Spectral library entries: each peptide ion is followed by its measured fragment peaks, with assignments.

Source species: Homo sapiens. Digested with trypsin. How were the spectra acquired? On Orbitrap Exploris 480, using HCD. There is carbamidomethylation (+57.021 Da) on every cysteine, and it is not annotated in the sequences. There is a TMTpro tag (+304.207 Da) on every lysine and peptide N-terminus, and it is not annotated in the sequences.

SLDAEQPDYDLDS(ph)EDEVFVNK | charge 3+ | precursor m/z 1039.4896
110.071/0.105
120.081/0.095 = imm F
136.076/0.098 = imm Y
138.055/0.112
175.119/0.070
183.149/0.062
185.092/0.057 = int(PD-CO)
195.113/0.113
204.087/0.078
213.087/0.152 = int(PD)
230.171/0.099
305.214/0.168 = tag ion
314.098/0.072
323.225/0.057
351.708/0.135
360.713/0.117
388.287/0.125
392.246/0.116 = b1
396.233/0.166
405.249/0.083
429.125/0.130
431.752/0.181
451.320/0.444 = y1
467.267/0.099
491.177/0.297 = int(PDYD)
505.329/0.063 = b2
542.208/0.063
548.336/0.065 = y2-NH3
548.383/0.080
558.167/0.076
565.363/0.742 = y2
597.409/0.101
604.360/0.109
620.358/0.405 = b3
621.284/0.121
649.384/0.077
657.233/0.085
664.431/0.395 = y3
691.394/0.269 = b4
719.288/0.089 = int(PDYDLD)
720.423/0.079
733.406/0.178
791.455/0.087
792.446/0.116 = a5
811.499/0.633 = y4
820.438/0.540 = b5
832.471/0.077
837.465/0.125
862.495/0.076
910.574/0.099 = y5
920.499/0.191 = a6
930.483/0.066 = b6-H2O
933.522/0.091
947.496/0.066
948.495/1.000 = b6
1032.383/0.068
1160.573/0.166 = b8
1161.424/0.077
1204.656/0.058
1243.617/0.125
1244.616/0.178
1323.636/0.111 = b9
1438.667/0.171 = b10
1551.754/0.063 = b11
Confidence: secure, 99%

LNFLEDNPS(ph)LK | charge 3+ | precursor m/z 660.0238
110.071/0.047
120.081/0.389 = imm F
167.082/0.102
183.113/0.093
227.067/0.027
230.078/0.028 = int(DN)
230.170/0.127
232.177/0.040
233.165/0.028
243.134/0.026 = int(LE)
247.071/0.089
252.171/0.025
265.059/0.042 = int(PS(ph))
280.166/0.041
305.214/0.159 = tag ion
350.170/0.030
365.742/0.161 = y4-H3PO4²⁺
388.288/0.130
390.304/0.080 = a1
392.247/0.052
405.738/0.106
414.250/0.023
414.731/0.189 = y4²⁺
418.298/0.274 = b1
450.317/0.033
451.278/0.022
451.320/0.775 = y1
454.727/0.029
461.306/0.034
531.339/0.023
532.341/0.803 = b2
536.339/0.030
544.304/0.161
547.342/0.035
562.315/0.943
564.404/0.312 = y2
580.327/0.031
604.362/0.028
617.376/0.042
633.425/0.277 = y3-H3PO4
641.323/0.024 = y8-H2O²⁺
643.409/0.036
650.331/0.105 = y8²⁺
651.414/0.253 = a3
666.361/0.024
673.916/0.022
678.405/0.045
679.409/1.000 = b3
683.872/0.023
703.432/0.044
730.478/0.294 = y4-H3PO4
731.399/0.050 = y3
764.497/0.083 = a4
775.470/0.027 = b4-NH3
792.494/0.355 = b4
921.535/0.175 = b5
938.567/0.024
1035.569/0.038
1036.563/0.220 = b6
1053.589/0.031
1105.593/0.032
1122.611/0.032 = a7
1133.584/0.066 = b7-NH3
1150.604/0.126 = b7
Confidence: secure, 99%

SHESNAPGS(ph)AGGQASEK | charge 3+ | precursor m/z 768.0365
224.102/0.135
230.170/0.073
233.181/0.062
251.159/0.061
267.145/0.129
272.172/0.229
295.140/0.178
305.214/0.124 = tag ion
329.677/0.153 = b3²⁺
352.162/0.121
364.189/0.060 = b4-H2O²⁺
373.194/0.107 = b4²⁺
373.233/0.072
374.236/0.324
392.247/0.197 = b1
409.183/0.074
416.218/0.071
421.209/0.204 = b5-H2O²⁺
426.210/0.090
430.215/0.297 = b5²⁺
451.320/0.442 = y1
457.222/0.083 = b6-NH3²⁺
465.733/0.450 = b6²⁺
501.312/0.088 = a2
529.305/0.215 = b2
537.241/0.133
569.268/0.070
577.283/0.074 = b9-H3PO4²⁺
577.783/0.109
580.362/0.237 = y2
608.280/0.065
613.301/0.065
630.354/0.065 = a3
637.835/0.284 = y11-H3PO4²⁺
658.348/0.229 = b3
667.395/0.540 = y3
669.823/0.077 = b12-H3PO4²⁺
704.875/0.138
710.877/0.214
719.385/0.116
719.881/1.000
728.887/0.330
738.431/0.446 = y4
745.382/0.102 = b4
831.426/0.083 = a5
841.409/0.083 = b5-H2O
849.467/0.061 = y5-NH3
859.423/0.537 = b5
871.424/0.099
902.465/0.201 = a6
914.483/0.062
923.513/0.100 = y6
930.459/0.578 = b6
968.482/0.163
980.530/0.169 = y7
1065.532/0.574
1167.595/0.061
1177.608/0.077 = y10-H3PO4
1274.662/0.096 = y11-H3PO4
1278.621/0.165
1281.635/0.064
1282.633/0.098
1283.640/0.110
1284.643/0.113
Confidence: secure, 99%

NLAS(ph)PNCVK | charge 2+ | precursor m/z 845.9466
110.071/0.130
138.055/0.249
144.066/0.090
168.066/0.063
175.119/0.073
204.087/0.095
230.170/0.437
233.180/0.188
305.215/0.367 = tag ion
323.225/0.058
388.289/0.146
391.263/0.073 = a1
419.258/0.634 = b1
419.292/0.061
420.242/0.058
451.320/0.784 = y1
504.348/0.233 = a2
532.340/0.484 = b2
547.341/0.067
548.373/0.102
550.388/0.221 = y2
575.384/0.098 = a3
603.378/0.413 = b3
662.368/0.125
672.400/0.974 = b4-H3PO4
690.411/0.175
710.418/0.275 = y3
761.440/0.070
788.445/0.172
796.960/1.000 = precursor-H3PO4²⁺
805.964/0.755
824.466/0.101 = y4
835.423/0.056
883.497/0.097 = b6-H3PO4
901.518/0.059
904.486/0.059 = y5-NH3
921.514/0.821 = y5
932.573/0.087
973.508/0.079
990.542/0.188 = y6-H3PO4
1008.547/0.160
1043.523/0.142 = b7-H3PO4
1061.572/0.251 = y7-H3PO4
1071.569/0.055
1114.596/0.063
1142.598/0.084 = b8-H3PO4
1160.617/0.067
1174.656/0.070 = y8-H3PO4
1288.684/0.069
1363.742/0.096
1414.759/0.076
1415.741/0.118
1418.765/0.109
1419.770/0.114
1420.774/0.143
1431.786/0.274
1432.769/0.356
1435.785/0.233
1436.789/0.277
1437.802/0.283
1450.786/0.107
1453.800/0.061
1454.805/0.081
1455.795/0.108
Confidence: secure, 99%

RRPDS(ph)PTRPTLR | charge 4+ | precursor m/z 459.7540
112.087/0.134 = imm R-NH3
115.087/0.110
158.092/0.075 = y1-NH3
175.119/0.364 = y1
243.655/0.093 = y4²⁺
277.170/0.062 = b4³⁺
288.201/0.095 = y2
300.177/0.074
309.211/0.069 = b2²⁺
357.738/0.064 = b3²⁺
366.251/0.117
379.259/0.088
389.252/0.070 = y3
406.738/0.171 = b4-NH3²⁺
412.244/0.081 = y7-NH3²⁺
412.569/0.092
415.252/0.358 = b4²⁺
419.997/0.064
420.251/0.060
420.756/0.592 = y7²⁺
424.253/0.065
424.754/0.238
425.004/0.099
426.500/0.089
429.257/0.123
430.754/0.106
431.003/1.000
431.253/0.319
435.259/0.892 = precursor-H3PO4⁴⁺
435.507/0.669 = precursor-H3PO4⁴⁺ M+1
439.762/0.796
440.013/0.269
441.249/0.144
446.262/0.057
446.754/0.070
449.763/0.163 = b5-H3PO4²⁺
455.267/0.617 = y8-H3PO4²⁺
464.272/0.435
469.274/0.061 = y4-NH3
486.303/0.620 = y4
504.266/0.152
507.953/0.060
512.630/0.060
512.780/0.070 = y9-H3PO4²⁺
514.298/0.066
516.286/0.061
516.620/0.072
520.623/0.117
520.956/0.170
522.295/0.231
522.628/0.313
526.297/0.086
526.631/0.178
527.968/0.171
531.293/0.070
531.959/0.073
532.298/0.083
533.975/0.066
536.964/0.060
561.307/0.155 = y10-H3PO4²⁺
570.312/0.110
625.380/0.067 = y5-NH3
726.427/0.103 = y6-NH3
823.477/0.060 = y7-NH3
Confidence: secure, 99%